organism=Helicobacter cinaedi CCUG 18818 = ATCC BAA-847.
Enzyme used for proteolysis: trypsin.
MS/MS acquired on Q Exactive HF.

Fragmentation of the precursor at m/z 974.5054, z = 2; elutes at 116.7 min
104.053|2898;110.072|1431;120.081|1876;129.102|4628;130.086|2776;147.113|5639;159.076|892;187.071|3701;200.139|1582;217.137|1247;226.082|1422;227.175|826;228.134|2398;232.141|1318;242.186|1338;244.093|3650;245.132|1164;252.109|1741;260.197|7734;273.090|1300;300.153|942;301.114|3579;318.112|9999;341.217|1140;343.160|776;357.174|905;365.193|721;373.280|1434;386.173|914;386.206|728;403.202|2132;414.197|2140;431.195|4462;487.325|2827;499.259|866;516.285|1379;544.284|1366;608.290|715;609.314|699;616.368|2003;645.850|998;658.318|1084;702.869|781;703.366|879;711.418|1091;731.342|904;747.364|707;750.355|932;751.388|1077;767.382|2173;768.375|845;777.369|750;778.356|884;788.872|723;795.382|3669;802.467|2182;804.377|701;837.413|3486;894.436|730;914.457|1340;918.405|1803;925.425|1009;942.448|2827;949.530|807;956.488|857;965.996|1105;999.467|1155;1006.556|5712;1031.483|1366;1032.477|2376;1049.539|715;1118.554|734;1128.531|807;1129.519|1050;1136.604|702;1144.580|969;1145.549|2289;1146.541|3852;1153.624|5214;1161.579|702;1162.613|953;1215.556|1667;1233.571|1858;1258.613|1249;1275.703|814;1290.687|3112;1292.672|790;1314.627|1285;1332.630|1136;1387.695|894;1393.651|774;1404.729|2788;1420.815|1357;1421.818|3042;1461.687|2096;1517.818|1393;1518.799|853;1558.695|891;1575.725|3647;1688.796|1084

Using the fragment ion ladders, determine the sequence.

With a charge of 2+, the precursor at m/z 974.5054 amounts to 1946.996 Da as a neutral molecule.

y ions read from the C-terminal end; the starting point is water plus a proton (19.018):
y1 147.113: +128.095 = K
y2 260.197: +113.084 = L/I
y3 373.280: +113.083 = L/I
y4 487.325: +114.045 = N
y5 616.368: +129.043 = E
y(n) 802.467: +186.099 = a gap that may be W, or S + V (this step gives no order)
y(n) 949.530: +147.063 = F
y(n) 1006.556: +57.026 = G
y(n) 1153.624: +147.068 = F
y(n) 1290.687: +137.063 = H
y(n) 1404.729: +114.042 = N
y(n) 1517.818: +113.089 = L/I
Subtract the last y ion from the whole peptide (MH+): 430.19 = residues left unassigned

b ladder (N-terminus first), start = proton (1.007):
b(n) 187.071: +186.064 = a gap that may be W, or A + D, or E + G (this step gives no order)
b(n) 318.112: +131.041 = M
b(n) 431.195: +113.083 = L/I
b(n) 544.284: +113.089 = L/I
b(n) 658.318: +114.034 = N
b(n) 795.382: +137.064 = H
b(n) 942.448: +147.066 = F
b(n) 999.467: +57.019 = G
b(n) 1146.541: +147.074 = F
b(n) 1233.571: +87.030 = S
b(n) 1332.630: +99.059 = V
b(n) 1461.687: +129.057 = E
b(n) 1575.725: +114.038 = N
b(n) 1688.796: +113.071 = L/I
Final b -> MH+ less water: 241.20 = a gap that may be K + L/I (this step gives no order)

Sequence with mass gaps: <186.064>MLLNHFGFSVENLLK. Read L as L or I.

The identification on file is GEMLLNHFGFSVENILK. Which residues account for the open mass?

186.064 = GE (calculated 186.064)
Peptide mass: 1946.992 Da (calculated).

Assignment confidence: 99%
Labelled peaks:
318.112 b3
260.197 y2
1006.556 y9
147.113 y1
1153.624 y10
129.102 y1-H2O
431.195 b4
1146.541 b10
187.071 b2
795.382 b7
244.093 internal EN
1575.725 b14
1290.687 y11
104.053 immonium M
487.325 y4
942.448 b8
1404.729 y12
130.086 y1-NH3
228.134 internal LN
802.467 y7
767.382 a7
403.202 a4
1461.687 b13
616.368 y5
120.081 immonium F
1233.571 b11
252.109 internal NH
1215.556 b11-H2O
200.139 internal LN-CO
373.280 y3
110.072 immonium H
226.082 internal EN-H2O
1517.818 y13
516.285 a5
544.284 b5
914.457 a8
242.186 y2-H2O
1314.627 b12-H2O
217.137 internal ML-CO
245.132 internal ML
999.467 b9
341.217 internal LLN
1332.630 b12
965.996 p-NH3 2+
658.318 b6
1688.796 b15
1129.519 b10-NH3
925.425 b8-NH3
645.850 y11 2+
357.174 internal ENI
731.342 b13 2+
1387.695 y12-NH3
159.076 a2
1558.695 b14-NH3
778.356 b7-NH3
703.366 y12 2+ M+1
227.175 internal LL
949.530 y8
1128.531 b10-H2O
702.869 y12 2+
343.160 internal VEN
777.369 b7-H2O
365.193 internal LNH
608.290 b11-H2O 2+
1136.604 y10-NH3